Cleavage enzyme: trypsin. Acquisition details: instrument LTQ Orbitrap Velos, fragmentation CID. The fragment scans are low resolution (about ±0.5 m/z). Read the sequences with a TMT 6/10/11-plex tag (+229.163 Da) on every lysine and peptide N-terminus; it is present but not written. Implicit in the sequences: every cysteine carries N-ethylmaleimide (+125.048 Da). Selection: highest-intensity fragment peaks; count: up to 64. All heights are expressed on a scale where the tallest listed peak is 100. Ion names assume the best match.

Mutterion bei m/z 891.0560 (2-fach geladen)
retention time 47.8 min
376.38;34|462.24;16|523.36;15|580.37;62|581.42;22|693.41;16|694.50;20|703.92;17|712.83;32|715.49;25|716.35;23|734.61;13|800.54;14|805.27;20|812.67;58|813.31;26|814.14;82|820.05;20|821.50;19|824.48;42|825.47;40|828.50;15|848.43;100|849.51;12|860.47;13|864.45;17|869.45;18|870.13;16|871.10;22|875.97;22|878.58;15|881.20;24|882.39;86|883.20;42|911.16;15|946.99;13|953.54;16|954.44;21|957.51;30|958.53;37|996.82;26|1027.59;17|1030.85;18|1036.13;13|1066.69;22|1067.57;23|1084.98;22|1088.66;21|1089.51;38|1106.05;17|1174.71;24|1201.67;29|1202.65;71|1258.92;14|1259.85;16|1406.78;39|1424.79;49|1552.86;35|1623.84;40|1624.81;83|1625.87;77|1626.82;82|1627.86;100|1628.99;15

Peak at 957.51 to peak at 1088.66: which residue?
Observed difference: 131.15. Matching residue: methionine (M). Residue mass: 131.04.

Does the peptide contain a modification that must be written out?
No, there is none to report.

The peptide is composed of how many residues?
9 residues.

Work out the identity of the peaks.
376.38 [y1 +K] | 523.36 [y2 +F] | 580.37 [y3 +G] | 693.41 [y4 +I] | 824.48 [y5 +M] | 953.54 [y6 +E] | 1066.69 [y7 +L] | 712.83 [y8++ +K] | 715.49 [b2 +QK] | 828.50 [b3 +L] | 957.51 [b4 +E] | 1088.66 [b5 +M] | 1201.67 [b6 +I] | 1258.92 [b7 +G] | 800.54 [a3] | 882.39 [prec-H2O++] | 581.42 [y3 isotope]

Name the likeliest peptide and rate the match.
QKLEMIGFK
ID confidence: 99%

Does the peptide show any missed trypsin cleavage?
1 skipped, after K2.

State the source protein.
Conserved oligomeric Golgi complex subunit 2 (Cog2, Q921L5), residues 528 to 536.

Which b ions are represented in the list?
b2, b3, b4, b5, b6 and b7.

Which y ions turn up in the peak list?
y1, y2, y3, y4, y5, y6, y7 and y8.